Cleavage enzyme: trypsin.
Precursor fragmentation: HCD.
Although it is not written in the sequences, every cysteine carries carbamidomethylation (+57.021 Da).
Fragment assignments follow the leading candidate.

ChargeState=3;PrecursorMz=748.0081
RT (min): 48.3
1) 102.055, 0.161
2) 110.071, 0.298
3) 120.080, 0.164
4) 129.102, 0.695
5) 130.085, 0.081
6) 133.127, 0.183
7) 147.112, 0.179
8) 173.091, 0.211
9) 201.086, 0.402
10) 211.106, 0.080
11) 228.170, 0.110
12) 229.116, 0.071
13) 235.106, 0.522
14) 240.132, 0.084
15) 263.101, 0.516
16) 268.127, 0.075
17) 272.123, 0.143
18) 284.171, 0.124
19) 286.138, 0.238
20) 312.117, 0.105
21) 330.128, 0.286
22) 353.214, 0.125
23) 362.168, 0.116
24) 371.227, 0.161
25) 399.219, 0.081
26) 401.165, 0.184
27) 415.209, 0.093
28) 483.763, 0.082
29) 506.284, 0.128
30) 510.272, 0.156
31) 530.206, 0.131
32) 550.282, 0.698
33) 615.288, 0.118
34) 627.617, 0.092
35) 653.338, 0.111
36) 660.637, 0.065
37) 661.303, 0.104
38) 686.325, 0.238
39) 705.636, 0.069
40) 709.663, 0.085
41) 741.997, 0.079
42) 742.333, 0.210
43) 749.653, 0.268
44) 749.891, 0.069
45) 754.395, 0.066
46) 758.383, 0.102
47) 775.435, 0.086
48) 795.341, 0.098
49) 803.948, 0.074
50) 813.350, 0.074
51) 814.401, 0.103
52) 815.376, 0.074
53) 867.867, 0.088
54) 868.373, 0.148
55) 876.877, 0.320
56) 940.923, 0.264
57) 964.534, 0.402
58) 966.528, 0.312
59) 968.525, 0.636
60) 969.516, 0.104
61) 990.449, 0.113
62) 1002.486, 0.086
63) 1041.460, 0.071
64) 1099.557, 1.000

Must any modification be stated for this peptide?
Modifications to report: none.

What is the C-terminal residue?
That is lysine (K).

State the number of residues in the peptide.
18 residues.

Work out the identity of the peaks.
147.112 = y1 +K, 284.171 = y2 +H, 415.209 = y3 +M, 615.288 = y5 +AE, 686.325 = y6 +A, 795.341 = y13++, 876.877 = y14++ +Y, 940.923 = y15++ +K, 627.617 = y15+++, 990.449 = y16++ +V, 660.637 = y16+++, 709.663 = y17+++ +F, 263.101 = b2 +DF, 362.168 = b3 +V, 813.350 = b6 +KYC, 1041.460 = b8 +VE, 129.102 = y1-H2O, 130.085 = y1-NH3, 867.867 = y14-H2O++, 868.373 = y14-NH3++, 235.106 = a2, 741.997 = prec-H2O+++, 742.333 = prec-NH3+++, 272.123 = internal-AAE, 102.055 = E immonium, 110.071 = H immonium, 120.080 = F immonium

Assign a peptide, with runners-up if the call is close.
DFVKYCVEEEEKAAEMHK
ID confidence: almost certain, 99%